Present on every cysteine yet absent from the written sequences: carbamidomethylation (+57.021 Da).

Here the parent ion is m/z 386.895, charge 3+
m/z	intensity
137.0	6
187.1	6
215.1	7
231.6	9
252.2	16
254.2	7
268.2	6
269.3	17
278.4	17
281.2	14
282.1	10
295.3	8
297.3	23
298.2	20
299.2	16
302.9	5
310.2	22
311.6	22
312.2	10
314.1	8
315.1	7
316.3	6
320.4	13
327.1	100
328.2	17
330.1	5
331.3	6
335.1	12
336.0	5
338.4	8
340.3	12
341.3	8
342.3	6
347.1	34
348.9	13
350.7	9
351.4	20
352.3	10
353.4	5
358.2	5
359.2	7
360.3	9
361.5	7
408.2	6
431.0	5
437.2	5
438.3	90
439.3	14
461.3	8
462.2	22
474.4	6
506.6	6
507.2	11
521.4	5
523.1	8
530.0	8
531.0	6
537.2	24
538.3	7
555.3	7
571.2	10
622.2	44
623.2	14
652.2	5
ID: VK[Label:13C(6)15N(2)]GDVDVSVPK[Label:13C(6)15N(2)]
Estimated probability: 0.99
Backbone bonds with an ion: 7 of 10
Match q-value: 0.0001
Protein: Neuroblast differentiation-associated protein AHNAK (AHNAK, Q09666)
Ions assigned: 252.2 [y2]; 254.2 [b5++]; 269.3 [y5++]; 311.6 [b6++]; 327.1 [y6++]; 351.4 [y3]; 408.2 [b4]; 438.3 [y4]; 439.3 [y4 isotope]; 462.2 [y9++]; 507.2 [b5]; 537.2 [y5]; 538.3 [y5 isotope]; 622.2 [b6]; 623.2 [b6 isotope]; 652.2 [y6]

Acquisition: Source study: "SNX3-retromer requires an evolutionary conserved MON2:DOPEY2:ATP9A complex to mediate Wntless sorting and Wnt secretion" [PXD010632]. Source organism: Homo sapiens. Recorded for this sample: strain: RPE-1; material: cell lysate; extract: GFP nanotrap immunoprecipitation; silac channels: GFP (light), GFP-SNX3 (medium), GFP-SNX12 (heavy). Digest: trypsin. Setup: LTQ Orbitrap Velos, CID. Fragment masses are of low resolution, good to about 0.5 m/z.